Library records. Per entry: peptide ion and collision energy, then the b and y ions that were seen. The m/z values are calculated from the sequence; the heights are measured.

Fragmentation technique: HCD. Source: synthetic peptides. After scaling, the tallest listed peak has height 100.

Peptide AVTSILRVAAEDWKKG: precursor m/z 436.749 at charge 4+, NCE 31
171.113 68 b_2
204.134 74 y_2
259.658 35 y_4(2+)
272.160 5 b_3
317.171 6 y_5(2+)
332.229 31 y_3
417.211 9 y_7(2+)
462.602 15 y_12(3+)
491.612 18 y_13(3+)
514.288 5 b_14(3+)
518.309 38 y_4
525.295 29 y_14(3+)
580.315 8 y_10(2+)
633.336 20 y_5
636.857 98 y_11(2+)
693.399 100 y_12(2+)
736.915 89 y_13(2+)
741.462 7 b_7
762.378 12 y_6
787.438 13 y_14(2+)
833.415 16 y_7
904.452 6 y_8

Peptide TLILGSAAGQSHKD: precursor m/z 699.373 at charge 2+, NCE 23
215.139 58 b_2
262.140 12 y_2
328.223 72 b_3
399.199 6 y_3
441.307 15 b_4
479.223 8 y_10(2+)
486.231 8 y_4
498.329 5 b_5
535.765 31 y_11(2+)
585.361 2 b_6
592.307 69 y_12(2+)
614.289 3 y_5
632.854 6 b_13(2+)
648.849 4 y_13(2+)
656.398 4 b_7
671.311 22 y_6
727.435 5 b_8
742.348 25 y_7
813.385 18 y_8
900.417 23 y_9
912.515 3 b_10
957.438 100 y_10
999.547 2 b_11
1070.522 58 y_11
1136.606 5 b_12
1183.607 20 y_12

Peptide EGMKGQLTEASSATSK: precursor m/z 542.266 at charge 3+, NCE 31
147.113 11 y_1
187.071 4 b_2
234.145 14 y_2
290.650 5 y_6(2+)
326.169 2 y_7(2+)
335.193 20 y_3
372.689 2 b_7(2+)
406.230 14 y_4
423.213 7 b_8(2+)
441.214 4 y_9(2+)
487.734 2 b_9(2+)
493.262 37 y_5
580.294 80 y_6
631.287 24 b_6
651.331 100 y_7
654.344 5 y_13(2+)
696.327 2 b_14(2+)
744.371 23 b_7
748.375 5 y_15(2+)
780.373 89 y_8
845.419 7 b_8
881.421 32 y_9
974.461 4 b_9
994.505 2 y_10

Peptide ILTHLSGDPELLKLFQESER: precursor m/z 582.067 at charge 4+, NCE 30
175.119 7 y_1
227.175 19 b_2
391.194 10 y_3
419.227 8 b_8(2+)
465.282 9 b_4
496.940 55 y_12(3+)
518.775 16 y_8(2+)
520.236 15 y_4
532.275 9 b_10(2+)
554.290 100 y_14(3+)
575.317 30 y_9(2+)
578.366 7 b_5
583.300 38 y_15(3+)
631.859 32 y_10(2+)
666.681 8 y_17(3+)
696.380 21 y_11(2+)
700.364 15 y_18(3+)
738.058 10 y_19(3+)
744.906 27 y_12(2+)
795.363 19 y_6
837.446 36 b_8
874.447 8 y_15(2+)
908.447 18 y_7
930.989 6 y_16(2+)
1036.542 6 y_8
1063.542 8 b_10

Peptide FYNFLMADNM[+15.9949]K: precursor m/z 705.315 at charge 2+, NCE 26
147.113 6 y_1
294.148 2 y_2
311.139 47 b_2
408.191 8 y_3
419.694 3 y_7(2+)
425.182 58 b_3
523.218 10 y_4
550.249 11 y_9(2+)
572.250 23 b_4
594.255 26 y_5
631.781 10 y_10(2+)
685.334 12 b_5
725.296 91 y_6
816.375 3 b_6
838.380 83 y_7
887.412 1 b_7
985.448 51 y_8
1099.491 100 y_9
1262.554 8 y_10
1263.517 3 b_10

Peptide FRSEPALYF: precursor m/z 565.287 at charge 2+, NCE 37
166.086 58 y_1
304.177 7 b_2
309.156 8 b_5(2+)
329.150 33 y_2
344.674 2 b_6(2+)
391.209 4 b_3
401.216 3 b_7(2+)
520.251 35 b_4
617.304 4 b_5
688.341 92 b_6
801.425 100 b_7
964.489 13 b_8

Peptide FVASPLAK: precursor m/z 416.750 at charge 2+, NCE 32
147.113 15 y_1
214.647 1 y_4(2+)
218.150 31 y_2
247.144 24 b_2
318.181 2 b_3
331.234 5 y_3
405.213 1 b_4
428.287 66 y_4
515.319 20 y_5
586.356 100 y_6
685.424 19 y_7

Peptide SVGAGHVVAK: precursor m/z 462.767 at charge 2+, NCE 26
147.113 5 y_1
187.108 33 b_2
218.150 6 y_2
244.129 9 b_3
305.687 2 y_6(2+)
315.166 2 b_4
317.218 4 y_3
341.206 3 y_7(2+)
369.716 43 y_8(2+)
416.287 3 y_4
419.251 10 y_9(2+)
509.247 2 b_6
553.346 3 y_5
608.315 3 b_7
610.367 13 y_6
681.404 6 y_7
707.383 4 b_8
738.426 100 y_8
778.421 3 b_9
837.494 1 y_9

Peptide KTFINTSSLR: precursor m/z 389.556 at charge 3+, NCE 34
144.605 1 y_2(2+)
175.119 100 y_1
188.121 2 y_3(2+)
230.150 7 b_2
288.203 36 y_2
302.676 1 b_5(2+)
375.235 90 y_3
377.218 26 b_3
440.232 2 b_8(2+)
462.267 63 y_4
469.259 2 y_8(2+)
490.302 16 b_4
563.315 24 y_5
604.345 5 b_5
677.358 5 y_6
705.393 1 b_6

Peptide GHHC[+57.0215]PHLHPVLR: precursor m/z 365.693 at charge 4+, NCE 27
175.119 14 y_1
195.088 28 b_2
242.666 100 y_4(2+)
246.592 1 b_4(2+)
288.203 49 y_2
291.180 1 y_7(3+)
311.195 4 y_5(2+)
323.531 2 y_8(3+)
326.149 3 b_8(3+)
332.147 6 b_3
363.648 13 b_6(2+)
367.737 2 y_6(2+)
376.875 2 y_9(3+)
387.271 57 y_3
420.190 9 b_7(2+)
422.561 24 y_10(3+)
436.267 10 y_7(2+)
468.247 1 y_11(3+)
484.324 60 y_4
484.793 9 y_8(2+)
488.720 13 b_8(2+)
492.177 7 b_4
564.808 3 y_9(2+)
621.383 12 y_5
726.289 6 b_6
734.467 6 y_6
839.373 13 b_7
871.526 1 y_7

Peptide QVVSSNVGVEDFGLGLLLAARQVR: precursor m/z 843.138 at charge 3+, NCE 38
175.119 20 y_1
228.134 33 b_2
274.187 3 y_2
327.203 9 b_3
402.246 4 y_3
414.235 1 b_4
520.340 2 y_9(2+)
548.851 3 y_10(2+)
629.384 2 y_5
633.904 7 y_12(2+)
707.438 100 y_13(2+)
764.952 15 y_14(2+)
813.505 3 y_7
829.473 26 y_15(2+)
879.007 11 y_16(2+)
907.518 79 y_17(2+)
926.589 2 y_8
957.052 23 y_18(2+)
1014.073 16 y_19(2+)
1057.589 16 y_20(2+)
1096.695 2 y_10
1101.105 49 y_21(2+)
1150.640 44 y_22(2+)
1413.869 2 y_13

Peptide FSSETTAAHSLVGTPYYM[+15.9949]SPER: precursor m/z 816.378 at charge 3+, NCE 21
175.119 4 y_1
235.108 18 b_2
488.246 8 y_4
529.734 100 y_8(2+)
580.258 6 y_9(2+)
616.301 6 b_12(2+)
635.282 9 y_5
644.812 8 b_13(2+)
695.336 14 b_14(2+)
798.345 26 y_6
862.409 5 y_15(2+)
948.451 5 y_17(2+)
961.408 8 y_7
1058.461 46 y_8
1107.013 9 y_20(2+)
1216.530 11 y_10
1231.595 8 b_12
1389.664 15 b_14

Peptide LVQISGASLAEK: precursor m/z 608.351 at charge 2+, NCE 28
147.113 4 y_1
213.160 33 b_2
276.155 5 y_2
341.218 72 b_3
347.193 10 y_3
381.703 13 y_8(2+)
438.245 1 y_9(2+)
454.302 8 b_4
460.277 5 y_4
502.275 16 y_10(2+)
541.334 4 b_5
547.309 16 y_5
551.809 3 y_11(2+)
618.346 8 y_6
669.393 1 b_7
675.367 40 y_7
756.425 1 b_8
762.399 100 y_8
875.483 61 y_9
1003.542 42 y_10
1102.610 2 y_11